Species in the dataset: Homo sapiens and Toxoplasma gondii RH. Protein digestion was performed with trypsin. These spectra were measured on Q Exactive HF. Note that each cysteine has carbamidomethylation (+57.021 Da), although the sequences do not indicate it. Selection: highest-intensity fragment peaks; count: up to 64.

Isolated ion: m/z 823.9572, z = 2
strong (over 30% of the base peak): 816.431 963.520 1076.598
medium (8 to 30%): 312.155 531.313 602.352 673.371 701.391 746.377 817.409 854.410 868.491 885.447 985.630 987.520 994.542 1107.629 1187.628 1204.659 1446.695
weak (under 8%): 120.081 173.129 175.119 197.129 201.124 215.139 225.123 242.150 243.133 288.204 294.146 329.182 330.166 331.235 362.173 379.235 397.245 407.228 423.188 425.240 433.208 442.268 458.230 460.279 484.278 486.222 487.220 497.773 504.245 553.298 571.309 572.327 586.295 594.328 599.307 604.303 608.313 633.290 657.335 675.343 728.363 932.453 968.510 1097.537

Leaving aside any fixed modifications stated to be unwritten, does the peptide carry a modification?
None.

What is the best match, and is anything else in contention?
ELSLQIFDVAAELAK (almost certain)

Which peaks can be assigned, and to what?
- 120.081: F immonium
- 201.124: y2-NH3
- 215.139: a2
- 225.123: b2-H2O
- 242.150: int. LQ
- 243.133: b2
- 312.155: b3-H2O
- 329.182: int. SLQ
- 330.166: b3
- 331.235: y3
- 362.173: int. FDV
- 425.240: b4-H2O
- 433.208: int. FDVA
- 442.268: y4-H2O
- 460.279: y4
- 504.245: int. QIFD
- 531.313: y5
- 553.298: b5-H2O
- 571.309: b5
- 602.352: y6
- 963.520: y9
- 1076.598: y10
- 1187.628: b11
- 1204.659: y11
Probable second peptide in the scan: ILAHHEPPVILALVDSVEEEEIANHEDIR/4 at m/z 822.68, with y1 175.119, y2 288.204, b5 572.327, y7 854.410, b9 994.542, b10 1107.629